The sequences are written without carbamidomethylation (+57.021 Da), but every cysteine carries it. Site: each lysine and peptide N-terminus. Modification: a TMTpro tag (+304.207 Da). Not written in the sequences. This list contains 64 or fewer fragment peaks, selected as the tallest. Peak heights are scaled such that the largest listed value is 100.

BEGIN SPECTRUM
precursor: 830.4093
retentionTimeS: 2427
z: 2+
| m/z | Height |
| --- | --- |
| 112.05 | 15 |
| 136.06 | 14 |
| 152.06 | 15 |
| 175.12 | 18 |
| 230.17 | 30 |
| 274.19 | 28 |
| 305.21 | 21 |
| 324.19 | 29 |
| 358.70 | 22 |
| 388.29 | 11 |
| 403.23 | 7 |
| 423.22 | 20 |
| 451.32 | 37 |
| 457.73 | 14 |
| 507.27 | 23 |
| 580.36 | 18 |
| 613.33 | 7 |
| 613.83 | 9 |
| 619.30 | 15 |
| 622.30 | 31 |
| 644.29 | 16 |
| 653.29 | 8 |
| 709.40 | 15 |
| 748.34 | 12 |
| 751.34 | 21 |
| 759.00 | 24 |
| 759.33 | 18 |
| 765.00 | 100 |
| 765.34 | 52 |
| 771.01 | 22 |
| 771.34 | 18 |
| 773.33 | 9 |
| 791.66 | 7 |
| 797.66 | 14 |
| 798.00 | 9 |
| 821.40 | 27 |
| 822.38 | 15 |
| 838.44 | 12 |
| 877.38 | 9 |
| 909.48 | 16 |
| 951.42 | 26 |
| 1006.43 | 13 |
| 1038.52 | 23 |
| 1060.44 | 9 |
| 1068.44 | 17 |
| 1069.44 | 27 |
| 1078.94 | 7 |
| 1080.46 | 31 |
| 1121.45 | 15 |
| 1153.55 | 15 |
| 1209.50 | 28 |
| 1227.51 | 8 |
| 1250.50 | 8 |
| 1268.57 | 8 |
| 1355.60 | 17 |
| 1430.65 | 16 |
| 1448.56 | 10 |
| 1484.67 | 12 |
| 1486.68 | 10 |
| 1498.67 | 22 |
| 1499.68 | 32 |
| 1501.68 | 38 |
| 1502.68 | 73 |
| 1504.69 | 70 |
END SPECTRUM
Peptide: SDDEAEEEK (prob. 99%)
Modifications: only the fixed ones
Monoisotopic mass: 1658.8132 Da
Intensity explained: 27%
Measured neutral mass: 1658.804 Da
Specificity: one end was not made by the enzyme
Residues the ladder does not order: none
Fragment annotation: y1 451.32, y2 580.36, y3 709.40, y4 838.44, y5 909.48, y6 1038.52, y7 1153.55, y8 1268.57, b2 507.27, b3 622.30, b4 751.34, b5 822.38, b6 951.42, b7 1080.46, b8 1209.50, p-18^2+ 821.40, intact tag 305.21

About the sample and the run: TMT-labelled peptides enriched for phosphopeptides (pS/pT/pY), fractionated, analysed by LC-MS with a 180 min gradient. Recorded for this sample: fraction: 1. Enzyme: trypsin. Dissociation method: HCD.